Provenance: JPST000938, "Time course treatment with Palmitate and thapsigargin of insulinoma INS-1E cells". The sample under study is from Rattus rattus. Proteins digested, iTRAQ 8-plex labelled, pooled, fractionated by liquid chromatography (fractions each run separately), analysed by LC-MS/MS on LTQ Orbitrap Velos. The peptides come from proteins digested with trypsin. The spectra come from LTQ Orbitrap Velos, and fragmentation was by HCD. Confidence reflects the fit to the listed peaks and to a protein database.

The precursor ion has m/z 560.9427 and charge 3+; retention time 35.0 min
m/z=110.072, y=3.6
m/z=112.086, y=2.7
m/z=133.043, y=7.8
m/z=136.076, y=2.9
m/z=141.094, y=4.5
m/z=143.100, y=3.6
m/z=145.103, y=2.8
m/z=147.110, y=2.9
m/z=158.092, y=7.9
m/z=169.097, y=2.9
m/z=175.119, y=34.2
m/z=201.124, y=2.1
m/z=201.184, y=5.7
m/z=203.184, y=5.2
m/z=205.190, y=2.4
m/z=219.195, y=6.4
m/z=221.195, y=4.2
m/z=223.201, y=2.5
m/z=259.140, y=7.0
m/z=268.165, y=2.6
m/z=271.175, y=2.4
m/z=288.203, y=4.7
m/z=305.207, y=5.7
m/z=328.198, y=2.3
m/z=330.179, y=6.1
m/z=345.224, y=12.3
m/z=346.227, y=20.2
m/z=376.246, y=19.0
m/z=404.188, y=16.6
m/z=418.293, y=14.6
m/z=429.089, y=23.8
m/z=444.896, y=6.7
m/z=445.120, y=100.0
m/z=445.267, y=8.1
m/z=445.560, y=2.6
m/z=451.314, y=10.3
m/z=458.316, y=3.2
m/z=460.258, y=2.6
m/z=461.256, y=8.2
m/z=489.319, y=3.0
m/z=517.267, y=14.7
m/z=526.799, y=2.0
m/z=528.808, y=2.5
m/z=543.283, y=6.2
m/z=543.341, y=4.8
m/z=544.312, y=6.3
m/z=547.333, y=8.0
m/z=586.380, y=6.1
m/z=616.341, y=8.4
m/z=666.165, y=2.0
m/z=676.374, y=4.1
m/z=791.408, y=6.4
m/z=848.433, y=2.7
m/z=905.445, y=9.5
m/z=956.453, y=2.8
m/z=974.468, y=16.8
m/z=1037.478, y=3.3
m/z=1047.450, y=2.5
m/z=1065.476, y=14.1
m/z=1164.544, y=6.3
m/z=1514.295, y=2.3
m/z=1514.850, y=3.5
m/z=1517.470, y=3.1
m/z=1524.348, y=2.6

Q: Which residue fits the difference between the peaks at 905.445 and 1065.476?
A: The observed gap, 160.031, agrees with the residue mass of cysteine (C) with carbamidomethylation, 160.031.

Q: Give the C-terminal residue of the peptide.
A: R, arginine.

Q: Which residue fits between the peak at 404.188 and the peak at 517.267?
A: It works out to 113.079, which fits leucine or isoleucine (L/I) (residue mass 113.084).

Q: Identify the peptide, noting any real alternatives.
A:
1. [iTRAQ8plex]-LEEDGGC[Carbamidomethyl]VIGGDR (99%)

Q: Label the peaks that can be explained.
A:
ion	m/z
imm R-NH3	112.09
imm C(cam)	133.04
y1-NH3	158.09
y1	175.12
y5^2	259.14
cleaved tag	305.21
y4	404.19
b1	418.29
y5	517.27
b2	547.33
y6	616.34
b3	676.37
b4	791.41
b5	848.43
b6	905.45
a7	1037.48
b7-H2O	1047.45
b7	1065.48
b8	1164.54

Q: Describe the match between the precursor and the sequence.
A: The calculated m/z comes out at 560.9437, for an error of -1.7 ppm.